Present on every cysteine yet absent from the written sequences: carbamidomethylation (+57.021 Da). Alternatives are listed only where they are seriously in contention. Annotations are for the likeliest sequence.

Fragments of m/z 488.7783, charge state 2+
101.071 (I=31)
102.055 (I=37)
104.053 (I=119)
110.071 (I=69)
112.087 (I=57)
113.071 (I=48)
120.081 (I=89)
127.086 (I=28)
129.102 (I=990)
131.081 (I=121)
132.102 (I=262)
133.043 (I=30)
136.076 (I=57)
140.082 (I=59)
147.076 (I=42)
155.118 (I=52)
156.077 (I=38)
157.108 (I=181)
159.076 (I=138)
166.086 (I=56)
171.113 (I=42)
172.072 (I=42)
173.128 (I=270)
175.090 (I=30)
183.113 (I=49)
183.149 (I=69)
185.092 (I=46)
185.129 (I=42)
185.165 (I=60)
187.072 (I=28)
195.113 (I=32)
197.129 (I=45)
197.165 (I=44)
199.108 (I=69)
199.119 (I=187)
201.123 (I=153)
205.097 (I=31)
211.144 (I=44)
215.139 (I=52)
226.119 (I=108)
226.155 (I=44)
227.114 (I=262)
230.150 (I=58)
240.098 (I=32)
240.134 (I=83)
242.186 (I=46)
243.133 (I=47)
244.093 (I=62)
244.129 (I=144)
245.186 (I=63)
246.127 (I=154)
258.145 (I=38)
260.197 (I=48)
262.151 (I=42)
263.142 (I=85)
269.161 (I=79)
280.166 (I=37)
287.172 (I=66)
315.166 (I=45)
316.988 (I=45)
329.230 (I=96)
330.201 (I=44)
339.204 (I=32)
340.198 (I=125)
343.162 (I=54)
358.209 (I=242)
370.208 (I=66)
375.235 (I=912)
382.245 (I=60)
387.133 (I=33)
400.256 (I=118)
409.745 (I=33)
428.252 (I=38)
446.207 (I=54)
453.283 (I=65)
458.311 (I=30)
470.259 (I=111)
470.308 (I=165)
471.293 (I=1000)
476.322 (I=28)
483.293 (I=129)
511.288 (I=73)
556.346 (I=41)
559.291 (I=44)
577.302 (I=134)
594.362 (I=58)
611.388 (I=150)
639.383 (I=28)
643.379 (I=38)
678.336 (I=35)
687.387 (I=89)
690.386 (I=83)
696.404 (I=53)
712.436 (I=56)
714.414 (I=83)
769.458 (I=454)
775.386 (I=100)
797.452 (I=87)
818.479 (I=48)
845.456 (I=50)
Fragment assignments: 132.102 (y1) | 159.076 (b2) | 577.302 (y5) | 131.081 (a2) | 104.053 (imm(M)) | 400.256 (b4) | 263.142 (y2) | 714.414 (b7) | 690.386 (y6) | 269.161 (b3-H2O) | 287.172 (b3) | 382.245 (b4-H2O) | 696.404 (b7-H2O) | 845.456 (b8) | 818.479 (y7) | 559.291 (y5-H2O) | 643.379 (b6) | 409.745 (y7(2+))
What it could be:
  GTKIKDAMI 0.99
Mods: none
Molecular formula: C42H77N11O13S
Monoisotopic mass: 975.5423 Da
Share of listed intensity explained: 15%
Taxon: Bos taurus
Termini: one end was not made by the enzyme
Stretches of unproven order: G1-T2, K5-D6

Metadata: The sample was obtained from Caenorhabditis elegans. Experimental condition: strain: syp-4::ha(ie29); gfp::cosa-1(meIs8); genotype: HA-tagged SYP-4, GFP-tagged COSA-1; material: meiotic nuclei from germline; time: young adult (48 hours after L1); medium: peptone-enriched nematode growth medium with E. coli OP50; treatment: bait: anti-HA antibody (SYP-4::HA); extract: anti-HA immunoprecipitation, in-gel digestion. Proteins were subjected to digestion with chymotrypsin.